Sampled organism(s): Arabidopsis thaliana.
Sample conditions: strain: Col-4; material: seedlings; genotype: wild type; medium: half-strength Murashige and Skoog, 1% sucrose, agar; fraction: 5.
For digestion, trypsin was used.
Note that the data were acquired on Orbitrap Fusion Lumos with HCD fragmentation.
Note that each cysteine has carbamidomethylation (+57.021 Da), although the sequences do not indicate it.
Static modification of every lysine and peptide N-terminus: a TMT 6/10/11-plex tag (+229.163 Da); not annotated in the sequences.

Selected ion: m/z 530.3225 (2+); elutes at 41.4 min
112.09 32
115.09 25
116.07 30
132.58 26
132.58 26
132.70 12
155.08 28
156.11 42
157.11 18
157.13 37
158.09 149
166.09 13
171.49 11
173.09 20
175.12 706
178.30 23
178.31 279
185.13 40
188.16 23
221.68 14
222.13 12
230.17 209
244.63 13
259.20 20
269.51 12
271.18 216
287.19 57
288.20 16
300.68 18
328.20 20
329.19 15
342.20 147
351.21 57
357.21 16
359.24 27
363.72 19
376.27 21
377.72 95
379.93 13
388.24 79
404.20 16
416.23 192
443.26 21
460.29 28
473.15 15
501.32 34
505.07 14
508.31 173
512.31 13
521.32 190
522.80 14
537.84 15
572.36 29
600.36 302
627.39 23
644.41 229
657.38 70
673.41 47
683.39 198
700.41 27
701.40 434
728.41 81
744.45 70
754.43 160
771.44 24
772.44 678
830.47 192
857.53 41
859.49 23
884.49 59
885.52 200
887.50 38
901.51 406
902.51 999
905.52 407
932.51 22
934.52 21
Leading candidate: GELATALR (confidence 98%)
Mods: only the fixed ones
Chemical formula: C43[13C]4H83N12[15N]O14
Theoretical neutral mass: 1058.6287 Da
Precursor error: +1.6 ppm
Backbone bonds with an ion: 6 of 7
Observed mass: 1058.630 Da
Peak assignments:
mz,ion
112.09,Imm-R-NH3
155.08,internal AT-H2O
157.11,y1-H2O
157.13,internal LA-CO
158.09,y1-NH3
173.09,internal AT
175.12,y1
185.13,internal LA
230.17,cleaved tag
259.20,a1
271.18,y2-NH3
287.19,b1
288.20,y2
357.21,internal LATA
359.24,y3
388.24,a2
416.23,b2
443.26,y4-NH3
460.29,y4
501.32,a3
521.32,precursor-H2O 2+
572.36,a4
600.36,b4
627.39,y6-NH3
644.41,y6
673.41,a5
683.39,b5-H2O
701.40,b5
744.45,a6
754.43,b6-H2O
772.44,b6
857.53,a7
885.52,b7